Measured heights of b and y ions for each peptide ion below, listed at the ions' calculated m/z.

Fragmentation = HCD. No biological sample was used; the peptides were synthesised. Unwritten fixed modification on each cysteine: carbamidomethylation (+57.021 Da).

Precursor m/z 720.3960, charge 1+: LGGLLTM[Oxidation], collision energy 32
166.053, 38 y1
171.113, 3 b2
228.134, 52 b3
267.101, 100 y2
341.218, 79 b4
380.185, 29 y3
454.302, 12 b5
493.269, 2 y4
550.291, 2 y5
555.350, 9 b6

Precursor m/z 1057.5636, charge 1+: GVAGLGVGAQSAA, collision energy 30
228.134, 35 b3
285.156, 75 b4
376.183, 42 y4
398.240, 52 b5
447.220, 9 y5
455.261, 100 b6
504.241, 18 y6
554.330, 60 b7
603.310, 35 y7
611.351, 44 b8
660.331, 78 y8
682.388, 69 b9
773.415, 14 y9
810.447, 55 b10
830.437, 27 y10
897.479, 28 b11
968.516, 18 b12

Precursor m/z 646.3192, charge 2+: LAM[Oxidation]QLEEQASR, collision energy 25
175.119, 7 y1
185.128, 10 b2
262.151, 17 y2
332.164, 16 b3
333.188, 17 y3
460.222, 22 b4
461.247, 16 y4
480.741, 2 y8 2+
554.259, 100 y9 2+
573.307, 19 b5
589.777, 26 y10 2+
590.289, 42 y5
702.349, 8 b6
719.332, 78 y6
831.392, 4 b7
832.416, 49 y7
959.450, 4 b8
960.474, 46 y8
1030.487, 4 b9
1107.510, 11 y9
1117.519, 1 b10
1178.547, 4 y10